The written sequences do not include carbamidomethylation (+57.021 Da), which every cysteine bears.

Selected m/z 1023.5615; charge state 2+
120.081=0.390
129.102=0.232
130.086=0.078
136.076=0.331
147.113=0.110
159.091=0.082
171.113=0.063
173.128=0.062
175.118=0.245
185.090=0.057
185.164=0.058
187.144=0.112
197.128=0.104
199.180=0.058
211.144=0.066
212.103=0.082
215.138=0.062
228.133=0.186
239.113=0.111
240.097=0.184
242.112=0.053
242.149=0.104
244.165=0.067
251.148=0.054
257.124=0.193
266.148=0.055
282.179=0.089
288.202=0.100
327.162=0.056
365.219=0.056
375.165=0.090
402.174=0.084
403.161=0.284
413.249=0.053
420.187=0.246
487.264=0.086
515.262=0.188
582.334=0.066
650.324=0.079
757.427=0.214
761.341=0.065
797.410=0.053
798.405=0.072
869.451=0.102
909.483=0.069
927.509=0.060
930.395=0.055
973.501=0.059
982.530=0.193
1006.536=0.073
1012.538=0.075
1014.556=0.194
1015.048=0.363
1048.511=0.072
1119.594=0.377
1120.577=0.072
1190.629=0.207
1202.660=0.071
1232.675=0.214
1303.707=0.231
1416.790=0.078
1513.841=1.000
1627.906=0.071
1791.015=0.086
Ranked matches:
  QQYLPLALHLASEFFLR | almost certain
Modified residues: none | Formula: C98H148N24O24 | Explained intensity: 66% | Bond coverage: 13 of 16 | Neutral mass: 2045.108 Da
Annotation: immonium F = 120.081 | immonium Y = 136.076 | y1 = 175.118 | int(LP) = 211.144 | b2-18 = 239.113 | b2-17 = 240.097 | int(LH) = 251.148 | b2 = 257.124 | int(PLA) = 282.179 | y2 = 288.202 | b3-18 = 402.174 | b3-17 = 403.161 | b3 = 420.187 | b4-18 = 515.262 | y4 = 582.334 | y13^2 = 757.427 | b7-17 = 797.410 | y6 = 798.405 | y7 = 869.451 | b16-18^2 = 927.509 | y8 = 982.530 | prec-18^2 = 1014.556 | prec-17^2 = 1015.048 | y9 = 1119.594 | y10 = 1232.675 | y11 = 1303.707 | y12 = 1416.790 | y13 = 1513.841

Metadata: Sample: Homo sapiens. Sample conditions: run type: fraction series; strain: HEK293; material: cells; dose: 1 mg peptide; fraction: 04. Proteins were digested with trypsin. MS2 fragmentation method: HCD.